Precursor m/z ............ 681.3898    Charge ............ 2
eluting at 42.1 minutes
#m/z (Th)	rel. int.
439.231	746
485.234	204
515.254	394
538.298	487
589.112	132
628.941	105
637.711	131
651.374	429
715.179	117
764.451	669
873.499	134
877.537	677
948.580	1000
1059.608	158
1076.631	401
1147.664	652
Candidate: DVAQALLLVYEK, very strong
Precursor error: +3.5 ppm; Share of listed intensity explained: 65%; Bonds covered: 6 of 11; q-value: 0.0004; Precursor neutral mass: 1360.765 Da
Peaks accounted for: 485.23 is b5 | 651.37 is y5 | 764.45 is y6 | 877.54 is y7 | 948.58 is y8 | 1059.61 is y9-NH3 | 1076.63 is y9 | 1147.66 is y10

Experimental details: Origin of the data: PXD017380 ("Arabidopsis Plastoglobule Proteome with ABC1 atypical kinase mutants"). The sample comes from Arabidopsis thaliana. Sample conditions: strain: Col-0; time: 2.5 weeks growth; medium: soil, 16 hour photoperiod. enzyme=trypsin. Run on Q Exactive.